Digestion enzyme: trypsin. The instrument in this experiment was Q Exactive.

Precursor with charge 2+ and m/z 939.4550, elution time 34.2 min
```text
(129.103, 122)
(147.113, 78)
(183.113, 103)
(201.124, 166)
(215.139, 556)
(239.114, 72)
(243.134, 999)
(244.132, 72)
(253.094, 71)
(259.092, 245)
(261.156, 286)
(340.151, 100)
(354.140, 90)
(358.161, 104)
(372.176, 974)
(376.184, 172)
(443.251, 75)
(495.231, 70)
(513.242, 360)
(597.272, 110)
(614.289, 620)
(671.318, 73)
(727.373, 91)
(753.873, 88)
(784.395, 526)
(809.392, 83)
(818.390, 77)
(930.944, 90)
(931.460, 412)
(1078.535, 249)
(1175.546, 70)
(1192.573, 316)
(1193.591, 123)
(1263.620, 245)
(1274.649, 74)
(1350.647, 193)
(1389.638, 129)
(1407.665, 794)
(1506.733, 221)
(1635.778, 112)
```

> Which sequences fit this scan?
IEEVGSANFFGITHDNK (99%)

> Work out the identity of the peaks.
129.10,y1-H2O
147.11,y1
215.14,a2
239.11,internal-TH
243.13,b2
244.13,y2-NH3
253.09,internal-HD
259.09,internal-EE
261.16,y2
340.15,internal-EEV-H2O
354.14,internal-THD
358.16,internal-EEV
372.18,b3
376.18,y3
495.23,y4-H2O
513.24,y4
614.29,y5
727.37,y6
753.87,y14 2+
784.40,y7
818.39,y15 2+
930.94,precursor-NH3 2+
931.46,y8
1078.54,y9
1175.55,y10-NH3
1192.57,y10
1263.62,y11
1350.65,y12
1407.67,y13
1506.73,y14
1635.78,y15

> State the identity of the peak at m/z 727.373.
At m/z 727.373 the ion is y6, which denotes the last 6 residues (ITHDNK), charge 1+.

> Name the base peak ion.
Peak m/z 243.134 -> b2: the first 2 residues (IE), charge 1+.

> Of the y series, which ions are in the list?
y1, y2, y3, y4, y5, y6, y7, y8, y9, y10, y11, y12, y13, y14 and y15.